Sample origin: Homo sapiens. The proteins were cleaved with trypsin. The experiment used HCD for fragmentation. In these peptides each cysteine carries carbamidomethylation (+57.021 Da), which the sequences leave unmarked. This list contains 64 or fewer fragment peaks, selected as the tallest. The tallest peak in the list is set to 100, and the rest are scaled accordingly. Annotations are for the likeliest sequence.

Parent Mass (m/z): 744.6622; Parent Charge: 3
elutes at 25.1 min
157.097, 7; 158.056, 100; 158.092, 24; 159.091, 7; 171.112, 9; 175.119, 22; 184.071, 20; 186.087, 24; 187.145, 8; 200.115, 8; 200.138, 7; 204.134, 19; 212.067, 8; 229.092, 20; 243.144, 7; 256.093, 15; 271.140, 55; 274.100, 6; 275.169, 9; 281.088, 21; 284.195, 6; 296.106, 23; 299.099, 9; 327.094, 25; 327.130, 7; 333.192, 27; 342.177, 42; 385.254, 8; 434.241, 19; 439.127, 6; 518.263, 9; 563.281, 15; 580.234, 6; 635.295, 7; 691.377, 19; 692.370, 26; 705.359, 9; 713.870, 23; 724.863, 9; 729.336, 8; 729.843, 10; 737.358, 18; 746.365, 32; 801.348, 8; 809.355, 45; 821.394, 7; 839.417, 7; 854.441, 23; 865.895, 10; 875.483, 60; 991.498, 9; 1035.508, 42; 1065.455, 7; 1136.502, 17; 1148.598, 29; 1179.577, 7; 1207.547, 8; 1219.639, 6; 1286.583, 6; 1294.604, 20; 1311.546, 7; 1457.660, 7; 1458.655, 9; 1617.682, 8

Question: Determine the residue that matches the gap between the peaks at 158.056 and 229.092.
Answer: The match is alanine (A): gap 71.036, residue mass 71.037.

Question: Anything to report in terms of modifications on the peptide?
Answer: Yes. On the peptide: carbamylation on the N-terminus.

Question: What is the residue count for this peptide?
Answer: 18 residues.

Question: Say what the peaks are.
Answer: b1 at 158.056, Imm-W at 159.091, b2-17 at 212.067, b2 at 229.092, int. DGT-18 at 256.093, int. DGT at 274.100, b3-17 at 327.094, y2 at 333.192, y3 at 434.241, int. CYD at 439.127, y4 at 563.281, y5 at 691.377, y11(2+) at 729.336, y11(2+) iso1 at 729.843, y12(2+) at 809.355, y6 at 854.441, y13(2+) at 865.895, y7 at 991.498, y9 at 1179.577, y10 at 1294.604, y11 at 1457.660, y11 iso1 at 1458.655

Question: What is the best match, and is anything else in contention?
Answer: [Carbamyl]-NADGTICYDSTHYKETWK, probability 99%

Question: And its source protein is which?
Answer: Aldo-keto reductase family 1 member A1 (AKR1A1, P14550), residues 128 to 145.

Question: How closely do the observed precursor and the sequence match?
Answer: +2.6 ppm, based on a calculated m/z of 744.6603.

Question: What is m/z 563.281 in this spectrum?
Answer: What appears at m/z 563.281 is y4, namely the last 4 residues (ETWK), charge 1+.